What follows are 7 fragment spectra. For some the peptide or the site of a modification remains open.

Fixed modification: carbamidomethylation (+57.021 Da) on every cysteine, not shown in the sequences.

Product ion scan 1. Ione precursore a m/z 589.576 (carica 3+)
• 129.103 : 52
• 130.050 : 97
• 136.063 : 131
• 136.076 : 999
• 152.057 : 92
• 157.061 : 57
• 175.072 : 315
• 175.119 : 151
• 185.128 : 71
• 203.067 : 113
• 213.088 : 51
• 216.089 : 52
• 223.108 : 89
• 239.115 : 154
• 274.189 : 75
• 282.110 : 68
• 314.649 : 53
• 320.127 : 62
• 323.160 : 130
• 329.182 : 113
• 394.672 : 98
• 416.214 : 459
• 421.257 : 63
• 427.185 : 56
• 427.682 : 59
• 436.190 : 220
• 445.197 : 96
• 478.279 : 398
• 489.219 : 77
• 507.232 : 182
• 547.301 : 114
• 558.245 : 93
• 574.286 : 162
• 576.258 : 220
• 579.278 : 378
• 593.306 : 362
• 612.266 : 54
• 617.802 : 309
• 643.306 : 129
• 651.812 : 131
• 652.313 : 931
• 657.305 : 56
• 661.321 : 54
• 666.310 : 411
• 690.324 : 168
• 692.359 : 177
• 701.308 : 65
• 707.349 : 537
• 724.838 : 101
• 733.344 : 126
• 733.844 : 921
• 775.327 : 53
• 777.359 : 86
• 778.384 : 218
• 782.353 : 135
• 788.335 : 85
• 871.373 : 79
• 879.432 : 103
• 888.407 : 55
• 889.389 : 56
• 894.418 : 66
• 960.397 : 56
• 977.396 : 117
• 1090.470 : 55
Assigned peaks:
Imm-Y	136.076
y12-H3PO4(2+)	652.313
y13-H3PO4(2+)	733.844
y4	416.214
y5	579.278
a2	175.072
y11(2+)	617.802
y6	692.359
y10(2+)	574.286
b9-H3PO4	977.396
y3	329.182
b2	203.067
y14-H3PO4(2+)	777.359
y1	185.128
y8	894.418
y12(2+)	701.308
b10-H3PO4	1090.470
b7-H3PO4	775.327
Peptide call: DSYS(ph)SSR(+10)SDLYSSGR(+10) 95%
Modifications: phosphorylation on S4, a heavy SILAC label on R7 and a heavy SILAC label on R15

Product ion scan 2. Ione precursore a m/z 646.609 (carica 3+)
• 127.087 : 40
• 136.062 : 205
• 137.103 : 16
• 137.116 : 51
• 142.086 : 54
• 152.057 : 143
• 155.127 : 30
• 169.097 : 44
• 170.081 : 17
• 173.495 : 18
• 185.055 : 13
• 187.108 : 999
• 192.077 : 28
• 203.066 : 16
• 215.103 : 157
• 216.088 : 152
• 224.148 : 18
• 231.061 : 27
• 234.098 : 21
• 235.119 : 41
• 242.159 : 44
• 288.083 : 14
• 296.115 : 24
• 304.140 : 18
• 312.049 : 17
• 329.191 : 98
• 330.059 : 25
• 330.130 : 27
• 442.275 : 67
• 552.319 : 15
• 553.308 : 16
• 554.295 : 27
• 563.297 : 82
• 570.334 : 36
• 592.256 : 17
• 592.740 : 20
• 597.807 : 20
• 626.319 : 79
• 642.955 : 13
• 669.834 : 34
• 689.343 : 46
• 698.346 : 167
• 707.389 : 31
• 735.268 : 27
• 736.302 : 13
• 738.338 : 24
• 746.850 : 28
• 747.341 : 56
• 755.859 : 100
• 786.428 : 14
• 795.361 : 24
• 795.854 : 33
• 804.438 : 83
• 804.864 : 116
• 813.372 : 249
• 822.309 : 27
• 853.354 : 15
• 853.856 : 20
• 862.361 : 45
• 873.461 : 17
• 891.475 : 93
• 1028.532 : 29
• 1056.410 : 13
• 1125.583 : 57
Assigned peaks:
a2	187.108
y16-H3PO4(2+)	813.372
y14-H3PO4(2+)	698.346
b2	215.103
y15-H3PO4(2+)	755.859
y3	329.191
y8	891.475
y7	804.438
y10(2+)	563.297
y12-H3PO4(2+)	626.319
y4	442.275
y10	1125.583
y14(2+)	747.341
y1-H2O	137.116
y16(2+)	862.361
y2	242.159
internal-PH	235.119
y5	570.334
y13-H3PO4(2+)	669.834
y6	707.389
y1	155.127
y9	1028.532
b3	330.130
internal-DD	231.061
y10-H2O(2+)	554.295
y11-H3PO4(2+)	597.807
y16-NH3(2+)	853.856
y2-H2O	224.148
y8-H2O	873.461
internal-DD-CO	203.066
y5-NH3	553.308
y16-H2O(2+)	853.354
y5-H2O	552.319
internal-DDG	288.083
y7-H2O	786.428
Peptide call: DVDDGSGS(ph)PHSPHQLSSK(+8) 98%
Modifications: phosphorylation on S8 and a heavy SILAC label on K18

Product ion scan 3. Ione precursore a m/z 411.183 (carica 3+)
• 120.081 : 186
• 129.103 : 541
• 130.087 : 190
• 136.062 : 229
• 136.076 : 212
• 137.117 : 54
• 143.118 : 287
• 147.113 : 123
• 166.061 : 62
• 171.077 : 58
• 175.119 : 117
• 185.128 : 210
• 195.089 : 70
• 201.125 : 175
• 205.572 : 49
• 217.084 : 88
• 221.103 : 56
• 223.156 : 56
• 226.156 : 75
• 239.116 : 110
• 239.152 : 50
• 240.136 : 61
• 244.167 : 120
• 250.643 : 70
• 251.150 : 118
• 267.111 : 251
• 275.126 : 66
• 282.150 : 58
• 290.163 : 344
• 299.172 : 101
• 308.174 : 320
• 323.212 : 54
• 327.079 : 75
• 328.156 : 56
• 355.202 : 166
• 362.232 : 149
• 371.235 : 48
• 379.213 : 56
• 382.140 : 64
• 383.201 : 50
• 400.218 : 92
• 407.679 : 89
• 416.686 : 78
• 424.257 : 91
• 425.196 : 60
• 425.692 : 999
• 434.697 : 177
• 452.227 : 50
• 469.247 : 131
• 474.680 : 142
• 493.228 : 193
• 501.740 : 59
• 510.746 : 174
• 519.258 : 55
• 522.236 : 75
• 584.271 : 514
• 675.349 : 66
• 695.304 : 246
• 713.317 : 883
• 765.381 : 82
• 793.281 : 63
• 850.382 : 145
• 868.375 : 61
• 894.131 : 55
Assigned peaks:
y7-H3PO4(2+)	425.692
y6-H3PO4	713.317
y5-H3PO4	584.271
internal-GIH	308.174
a2	143.118
y1	185.128
y9-H3PO4(2+)	510.746
y7-H3PO4	850.382
y7(2+)	474.680
y4-H3PO4	469.247
y2	299.172
y3	400.218
internal-HED	382.140
y6-H2O	793.281
y2-NH3	282.150
y3-NH3	383.201
Peptide call: LGIHEDS(ph)TNR(+10) 98%
Modifications: phosphorylation on S7 and a heavy SILAC label on R10

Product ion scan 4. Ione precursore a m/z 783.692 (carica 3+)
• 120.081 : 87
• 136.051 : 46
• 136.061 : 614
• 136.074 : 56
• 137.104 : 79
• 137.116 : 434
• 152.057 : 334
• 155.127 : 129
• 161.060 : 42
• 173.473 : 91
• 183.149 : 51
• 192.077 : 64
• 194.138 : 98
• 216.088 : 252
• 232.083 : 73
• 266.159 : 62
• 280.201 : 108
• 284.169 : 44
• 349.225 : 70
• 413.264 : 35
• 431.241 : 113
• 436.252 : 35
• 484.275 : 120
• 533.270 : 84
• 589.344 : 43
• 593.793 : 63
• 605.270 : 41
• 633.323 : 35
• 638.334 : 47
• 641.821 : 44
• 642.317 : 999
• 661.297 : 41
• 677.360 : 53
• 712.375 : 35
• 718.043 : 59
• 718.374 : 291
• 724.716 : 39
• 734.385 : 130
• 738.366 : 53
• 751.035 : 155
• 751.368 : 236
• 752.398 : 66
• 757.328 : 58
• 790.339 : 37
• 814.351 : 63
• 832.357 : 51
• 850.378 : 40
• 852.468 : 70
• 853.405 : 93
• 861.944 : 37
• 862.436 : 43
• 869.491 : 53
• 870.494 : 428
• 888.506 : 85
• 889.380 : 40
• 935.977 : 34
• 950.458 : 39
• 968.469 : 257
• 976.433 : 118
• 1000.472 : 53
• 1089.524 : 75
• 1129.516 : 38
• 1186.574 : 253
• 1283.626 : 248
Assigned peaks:
y11(2+)	642.317
y1-H2O	137.116
b9-H3PO4	968.469
y10	1186.574
y11	1283.626
p-H3PO4(3+) M+1	751.368
p-H3PO4(3+)	751.035
y1	155.127
y8	976.433
y3	431.241
b2	280.201
internal-GK(+8)	194.138
b16-H3PO4(2+)	853.405
Imm-F	120.081
b10-H3PO4(2+)	533.270
y9	1089.524
b3-H3PO4	349.225
y10(2+)	593.793
y2-H2O	266.159
b8-H3PO4	832.357
b12-H3PO4(2+)	638.334
y2	284.169
y5	661.297
b5	605.270
y6	790.339
b4-H3PO4	436.252
y11-H2O(2+)	633.323
Peptide call: R(+10)LS(ph)SAS(ph)TGK(+8)PPLSVEDDFEK(+8) 50% or R(+10)LS(ph)SAST(ph)GK(+8)PPLSVEDDFEK(+8) 20% or R(+10)LSS(ph)AS(ph)TGK(+8)PPLSVEDDFEK(+8) 15% or R(+10)LSS(ph)AST(ph)GK(+8)PPLSVEDDFEK(+8) 10%

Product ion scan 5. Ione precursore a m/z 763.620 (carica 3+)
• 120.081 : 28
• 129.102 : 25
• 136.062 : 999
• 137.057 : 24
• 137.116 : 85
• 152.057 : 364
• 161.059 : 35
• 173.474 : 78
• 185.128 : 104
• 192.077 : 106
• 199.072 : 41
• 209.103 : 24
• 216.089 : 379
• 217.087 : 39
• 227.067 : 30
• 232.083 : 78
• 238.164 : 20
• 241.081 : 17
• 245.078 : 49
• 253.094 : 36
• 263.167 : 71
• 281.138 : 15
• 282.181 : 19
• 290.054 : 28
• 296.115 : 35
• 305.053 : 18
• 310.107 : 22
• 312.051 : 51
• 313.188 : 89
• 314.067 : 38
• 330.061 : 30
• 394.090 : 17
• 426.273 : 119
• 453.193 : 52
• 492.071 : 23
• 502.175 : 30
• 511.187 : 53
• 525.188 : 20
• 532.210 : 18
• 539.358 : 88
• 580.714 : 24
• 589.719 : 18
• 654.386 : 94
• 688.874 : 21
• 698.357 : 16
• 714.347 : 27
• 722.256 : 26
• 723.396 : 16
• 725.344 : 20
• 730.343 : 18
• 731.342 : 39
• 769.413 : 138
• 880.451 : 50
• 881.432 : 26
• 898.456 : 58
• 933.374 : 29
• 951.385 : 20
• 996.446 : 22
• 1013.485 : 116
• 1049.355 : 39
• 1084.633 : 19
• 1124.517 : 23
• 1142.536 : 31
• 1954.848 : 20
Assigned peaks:
y6	769.413
y3	426.273
y8	1013.485
y1	185.128
y5	654.386
y2	313.188
y4	539.358
y7	898.456
y7-H2O	880.451
b9-H3PO4	1049.355
y9	1142.536
y7-NH3	881.432
b6	722.256
y9-H2O	1124.517
b9-H3PO4(2+)	525.188
b2	238.164
Peptide call: K(+8)TS(ph)SDDES(ph)EEDEDDLLQR(+10) 45% or K(+8)TSS(ph)DDES(ph)EEDEDDLLQR(+10) 45%

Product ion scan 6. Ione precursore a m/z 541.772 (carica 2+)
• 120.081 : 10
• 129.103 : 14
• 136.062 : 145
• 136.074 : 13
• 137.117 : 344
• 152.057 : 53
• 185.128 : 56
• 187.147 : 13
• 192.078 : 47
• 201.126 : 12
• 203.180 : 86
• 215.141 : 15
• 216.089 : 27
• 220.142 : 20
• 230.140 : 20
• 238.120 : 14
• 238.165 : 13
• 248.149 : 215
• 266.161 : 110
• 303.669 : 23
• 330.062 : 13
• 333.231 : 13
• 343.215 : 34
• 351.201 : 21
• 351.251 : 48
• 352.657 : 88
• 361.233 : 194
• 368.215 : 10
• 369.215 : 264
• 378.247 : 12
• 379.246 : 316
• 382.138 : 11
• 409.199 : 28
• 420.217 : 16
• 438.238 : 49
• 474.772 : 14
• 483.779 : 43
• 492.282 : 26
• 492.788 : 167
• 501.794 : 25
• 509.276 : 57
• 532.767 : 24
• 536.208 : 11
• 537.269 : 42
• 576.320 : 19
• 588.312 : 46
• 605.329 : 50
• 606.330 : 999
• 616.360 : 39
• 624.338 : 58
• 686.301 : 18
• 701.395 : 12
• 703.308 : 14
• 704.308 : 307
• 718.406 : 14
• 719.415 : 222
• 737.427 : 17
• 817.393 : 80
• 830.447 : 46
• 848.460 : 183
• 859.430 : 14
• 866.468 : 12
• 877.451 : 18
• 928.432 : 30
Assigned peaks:
y6-H3PO4	606.330
b3	379.246
y6	704.308
y3	369.215
y7-H3PO4	719.415
b2-H2O	248.149
b3-H2O	361.233
y8-H3PO4	848.460
p-H3PO4(2+)	492.788
b2	266.161
y6(2+)	352.657
y7	817.393
y5-H3PO4	509.276
y1	185.128
y4-H3PO4	438.238
a3	351.251
b6-H3PO4	616.360
y8-H2O	928.432
y7(2+)	409.199
p-H2O(2+)	532.767
y6-H3PO4(2+)	303.669
y3-H2O	351.201
b4-NH3(2+)	230.140
y6-H2O	686.301
a2	238.165
Peptide call: K(+8)EIPAS(ph)PSR(+10) 98%
Modifications: a heavy SILAC label on K1, phosphorylation on S6 and a heavy SILAC label on R9

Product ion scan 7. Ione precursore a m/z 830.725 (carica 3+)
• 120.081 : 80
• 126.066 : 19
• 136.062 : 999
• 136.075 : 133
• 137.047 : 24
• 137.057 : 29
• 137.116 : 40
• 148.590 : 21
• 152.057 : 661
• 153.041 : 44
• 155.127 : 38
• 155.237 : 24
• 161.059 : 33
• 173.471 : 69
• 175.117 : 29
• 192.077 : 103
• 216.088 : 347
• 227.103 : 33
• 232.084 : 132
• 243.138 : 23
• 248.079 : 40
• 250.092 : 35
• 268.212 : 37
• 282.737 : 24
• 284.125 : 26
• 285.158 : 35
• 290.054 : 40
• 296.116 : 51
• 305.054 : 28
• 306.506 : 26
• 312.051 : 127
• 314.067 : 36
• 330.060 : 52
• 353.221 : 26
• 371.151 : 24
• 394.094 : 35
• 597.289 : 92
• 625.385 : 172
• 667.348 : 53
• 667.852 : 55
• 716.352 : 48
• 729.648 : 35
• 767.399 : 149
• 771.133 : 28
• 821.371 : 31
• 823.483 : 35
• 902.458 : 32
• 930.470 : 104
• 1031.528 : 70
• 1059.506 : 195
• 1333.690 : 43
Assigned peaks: none made
Peptide call: not identified

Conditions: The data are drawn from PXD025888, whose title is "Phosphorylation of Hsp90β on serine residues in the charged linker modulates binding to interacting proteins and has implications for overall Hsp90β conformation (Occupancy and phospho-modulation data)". Organism(s): Homo sapiens. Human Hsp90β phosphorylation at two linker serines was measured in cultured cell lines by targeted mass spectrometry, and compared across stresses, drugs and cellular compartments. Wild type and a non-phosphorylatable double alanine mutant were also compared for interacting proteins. Data acquired on Orbitrap Fusion.